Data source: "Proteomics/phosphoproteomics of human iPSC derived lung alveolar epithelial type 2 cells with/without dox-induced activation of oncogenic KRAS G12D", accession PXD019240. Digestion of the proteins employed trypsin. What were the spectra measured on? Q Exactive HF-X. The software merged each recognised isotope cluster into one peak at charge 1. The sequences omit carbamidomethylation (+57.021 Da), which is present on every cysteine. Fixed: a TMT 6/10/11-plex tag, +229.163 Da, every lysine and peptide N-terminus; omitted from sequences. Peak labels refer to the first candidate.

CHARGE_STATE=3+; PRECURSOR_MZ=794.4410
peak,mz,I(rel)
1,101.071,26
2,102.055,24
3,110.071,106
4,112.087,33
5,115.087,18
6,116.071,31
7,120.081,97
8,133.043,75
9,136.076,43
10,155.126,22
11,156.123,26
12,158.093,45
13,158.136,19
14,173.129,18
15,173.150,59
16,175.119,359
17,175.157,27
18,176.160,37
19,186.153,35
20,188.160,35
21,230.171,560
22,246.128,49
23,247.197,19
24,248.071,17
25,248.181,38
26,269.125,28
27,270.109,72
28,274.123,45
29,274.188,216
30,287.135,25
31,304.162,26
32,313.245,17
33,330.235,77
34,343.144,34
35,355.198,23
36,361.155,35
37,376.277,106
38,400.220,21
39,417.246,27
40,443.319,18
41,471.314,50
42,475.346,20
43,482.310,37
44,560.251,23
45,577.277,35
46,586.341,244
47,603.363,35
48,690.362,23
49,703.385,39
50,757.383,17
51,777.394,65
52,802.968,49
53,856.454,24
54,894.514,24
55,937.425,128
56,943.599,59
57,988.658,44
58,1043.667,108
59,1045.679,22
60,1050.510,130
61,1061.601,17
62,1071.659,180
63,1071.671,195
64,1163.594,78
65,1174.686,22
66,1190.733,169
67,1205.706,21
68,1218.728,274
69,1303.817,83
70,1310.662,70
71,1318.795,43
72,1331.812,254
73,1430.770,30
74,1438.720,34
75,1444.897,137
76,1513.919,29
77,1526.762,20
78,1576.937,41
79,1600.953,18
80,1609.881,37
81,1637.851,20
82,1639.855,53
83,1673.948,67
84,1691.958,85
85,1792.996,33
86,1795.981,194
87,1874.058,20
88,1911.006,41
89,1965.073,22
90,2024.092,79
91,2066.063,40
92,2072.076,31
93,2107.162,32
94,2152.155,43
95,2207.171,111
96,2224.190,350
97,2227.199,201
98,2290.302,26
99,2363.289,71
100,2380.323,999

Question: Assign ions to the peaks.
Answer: y1 +R at 175.119 | y2 +E at 304.162 | y3 +L at 417.246 | y4 +C at 577.277 | y5 +I at 690.362 | y6 +S at 777.394 | y7 +C at 937.425 | y8 +I at 1050.510 | y9 +L at 1163.594 | y10 +F at 1310.662 | y11 +Q at 1438.720 | y12 +K at 1795.981 | y13 +D at 1911.006 | y14 +I at 2024.092 | b2 +QI at 471.314 | b3 +D at 586.341 | b4 +K at 943.599 | b5 +Q at 1071.659 | b6 +F at 1218.728 | b7 +L at 1331.812 | b8 +I at 1444.897 | b9^2+ +C at 802.968 | b10 +S at 1691.958 | b12 +IC at 1965.073 | y1-NH3 at 158.093 | y2-NH3 at 287.135 | y3-NH3 at 400.220 | y4-NH3 at 560.251 | b10-H2O at 1673.948 | b11-NH3^2+ at 894.514 | a1 at 330.235 | a2 at 443.319 | a5 at 1043.667 | a6 at 1190.733 | a7 at 1303.817 | int ICS-H2O at 343.144 | int ICS at 361.155 | imm. Q at 101.071 | imm. E at 102.055 | imm. R-NH3 at 112.087 | imm. F at 120.081 | imm. C(cam) at 133.043 | cleaved tag at 230.171

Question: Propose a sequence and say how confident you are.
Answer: QIDKQFLICSICLER
Confidence: confident, 99%